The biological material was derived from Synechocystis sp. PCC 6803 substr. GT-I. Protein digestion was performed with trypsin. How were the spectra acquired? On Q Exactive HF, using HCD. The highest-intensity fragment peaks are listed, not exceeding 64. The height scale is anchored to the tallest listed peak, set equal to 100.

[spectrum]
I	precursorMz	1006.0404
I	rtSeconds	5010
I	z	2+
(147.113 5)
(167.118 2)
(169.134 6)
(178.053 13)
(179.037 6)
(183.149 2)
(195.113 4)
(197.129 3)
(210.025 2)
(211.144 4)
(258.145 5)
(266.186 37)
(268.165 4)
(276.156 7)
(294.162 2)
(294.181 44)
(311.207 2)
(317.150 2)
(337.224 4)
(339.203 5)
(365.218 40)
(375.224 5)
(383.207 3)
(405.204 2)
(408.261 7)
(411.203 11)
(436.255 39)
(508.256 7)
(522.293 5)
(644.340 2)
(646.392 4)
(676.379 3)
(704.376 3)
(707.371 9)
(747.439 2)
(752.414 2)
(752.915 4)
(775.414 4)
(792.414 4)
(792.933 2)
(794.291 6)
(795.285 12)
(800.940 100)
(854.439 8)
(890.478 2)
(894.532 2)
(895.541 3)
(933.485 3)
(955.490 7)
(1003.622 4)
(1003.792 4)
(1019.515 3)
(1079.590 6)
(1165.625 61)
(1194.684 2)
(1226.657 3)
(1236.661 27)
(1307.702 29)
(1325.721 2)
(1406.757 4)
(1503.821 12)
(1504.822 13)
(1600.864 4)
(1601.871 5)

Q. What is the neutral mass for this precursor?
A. 2010.066 Da, obtained as 2 × (m/z − 1.00728).

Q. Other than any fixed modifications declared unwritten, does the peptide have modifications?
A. Yes, it bears cyclisation to pyroglutamate on the N-terminus.

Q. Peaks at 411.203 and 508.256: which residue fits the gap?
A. The two peaks differ by 97.053; this matches proline (P), residue mass 97.053.

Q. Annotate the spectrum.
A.
147.113 y1
167.118 PP-CO internal
169.134 PV-CO internal
183.149 LP-CO internal
195.113 PP internal
197.129 PV internal
211.144 LP internal
258.145 y2-H2O
268.165 PVA internal
276.156 y2
294.181 PPV internal
339.203 PVAA internal
365.218 PPVA internal
375.224 y3
383.207 a3
411.203 b3
436.255 PPVAA internal
508.256 b4
522.293 y4
644.340 PLTFGQ internal
676.379 a6
704.376 b6
707.371 y6
752.414 y14++
775.414 b7
800.940 y15++
854.439 y7
955.490 y8
1165.625 y10
1236.661 y11
1307.702 y12
1406.757 y13
1503.821 y14
1504.822 y14 M+1
1600.864 y15
1601.871 y15 M+1

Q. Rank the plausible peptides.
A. [-17.0265]-QWLPPVAAPLTFGQFVEK
Posterior probability: 0.99
Not ruled out: none in contention

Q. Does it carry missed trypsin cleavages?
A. Zero.

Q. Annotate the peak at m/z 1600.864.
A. The signal at m/z 1600.864 corresponds to y15, namely the last 15 residues (PPVAAPLTFGQFVEK), charge 1+.